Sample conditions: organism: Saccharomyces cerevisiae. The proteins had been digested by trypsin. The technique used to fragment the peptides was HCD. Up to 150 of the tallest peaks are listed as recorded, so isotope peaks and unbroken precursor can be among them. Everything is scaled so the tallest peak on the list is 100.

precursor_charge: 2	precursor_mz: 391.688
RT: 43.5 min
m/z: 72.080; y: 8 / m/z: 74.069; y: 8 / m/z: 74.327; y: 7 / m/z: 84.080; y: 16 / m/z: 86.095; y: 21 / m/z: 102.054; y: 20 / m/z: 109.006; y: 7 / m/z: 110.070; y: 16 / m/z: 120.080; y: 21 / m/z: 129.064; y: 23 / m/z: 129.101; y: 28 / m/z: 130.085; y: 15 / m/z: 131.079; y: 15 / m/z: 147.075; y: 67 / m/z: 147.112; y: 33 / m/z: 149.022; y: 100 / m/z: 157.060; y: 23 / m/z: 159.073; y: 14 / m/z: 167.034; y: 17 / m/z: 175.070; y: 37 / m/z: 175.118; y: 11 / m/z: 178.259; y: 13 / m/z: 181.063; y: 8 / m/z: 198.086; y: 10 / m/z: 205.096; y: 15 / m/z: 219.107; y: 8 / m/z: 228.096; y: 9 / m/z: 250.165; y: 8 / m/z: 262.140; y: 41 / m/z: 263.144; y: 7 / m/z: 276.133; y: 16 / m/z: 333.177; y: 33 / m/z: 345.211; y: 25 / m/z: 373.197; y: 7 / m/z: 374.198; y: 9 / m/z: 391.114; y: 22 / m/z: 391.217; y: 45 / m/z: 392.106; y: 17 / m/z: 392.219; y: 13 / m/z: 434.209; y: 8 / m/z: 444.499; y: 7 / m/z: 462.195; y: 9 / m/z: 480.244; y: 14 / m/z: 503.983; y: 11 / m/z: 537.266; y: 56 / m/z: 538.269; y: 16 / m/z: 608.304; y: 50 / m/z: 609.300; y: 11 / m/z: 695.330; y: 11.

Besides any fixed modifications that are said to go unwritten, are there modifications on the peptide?
No, nothing to report.

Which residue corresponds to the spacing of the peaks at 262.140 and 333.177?
A residue mass of 71.037, that of alanine (A), matches the observed gap of 71.037.

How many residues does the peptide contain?
8 residues.

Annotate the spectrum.
147.075 a2, 537.266 y5, 608.304 y6, 262.140 y2, 175.070 b2, 147.112 y1, 333.177 y3, 129.101 y1-H2O, 129.064 int. AG, 157.060 b2-H2O, 120.080 immonium F, 84.080 immonium K-NH3, 538.269 y5 isotope, 276.133 int. AGF, 205.096 int. GF, 130.085 y1-NH3, 480.244 y4, 695.330 y7, 228.096 b3-H2O, 263.144 y2 isotope

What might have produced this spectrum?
{"SSAGFADK": 0.99}